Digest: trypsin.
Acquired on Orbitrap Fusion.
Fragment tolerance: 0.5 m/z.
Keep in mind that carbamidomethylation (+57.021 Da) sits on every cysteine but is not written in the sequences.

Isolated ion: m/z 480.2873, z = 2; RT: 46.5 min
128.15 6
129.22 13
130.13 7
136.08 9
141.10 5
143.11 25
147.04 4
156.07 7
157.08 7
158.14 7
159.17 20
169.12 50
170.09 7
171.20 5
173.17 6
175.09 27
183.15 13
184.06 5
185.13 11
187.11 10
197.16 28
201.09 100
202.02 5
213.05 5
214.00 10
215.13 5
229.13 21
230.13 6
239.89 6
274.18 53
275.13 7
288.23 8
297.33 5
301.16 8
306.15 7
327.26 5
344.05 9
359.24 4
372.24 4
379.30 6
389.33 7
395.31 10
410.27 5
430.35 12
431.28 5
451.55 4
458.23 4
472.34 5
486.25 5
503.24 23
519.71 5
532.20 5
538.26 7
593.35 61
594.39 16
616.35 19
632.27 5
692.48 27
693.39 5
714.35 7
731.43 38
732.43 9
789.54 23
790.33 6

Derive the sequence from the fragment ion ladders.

The precursor at m/z 480.2873, charge 2+, has a neutral mass of 958.560 Da.

In the y series, reading runs from the C-terminus and begins at water plus a proton (19.018):
y1 175.09: +156.07 = R
y2 288.23: +113.14 = L/I
y3 359.24: +71.01 = A
y4 430.35: +71.11 = A
y5 593.35: +163.00 = Y
y6 692.48: +99.13 = V
y7 789.54: +97.06 = P
Remaining mass between the last y ion and MH+: 170.03 = a gap, perhaps A + V, or G + L/I

These steps get as far as [gap 170.03]PVYAALR, leaving the gaps open. Any L could be I.

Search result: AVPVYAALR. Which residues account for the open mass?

AV weighs 170.106, for the gap of 170.03.
The peptide's calculated mass is 958.560 Da.

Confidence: 99%
Ions assigned: 175.09 [y1]; 288.23 [y2]; 359.24 [y3]; 430.35 [y4]; 593.35 [y5]; 692.48 [y6]; 789.54 [y7]; 395.31 [y7²⁺]; 171.20 [b2]; 158.14 [y1-NH3]; 143.11 [a2]; 136.08 [immonium Y]; 431.28 [y4 iso1]; 594.39 [y5 iso1]; 693.39 [y6 iso1]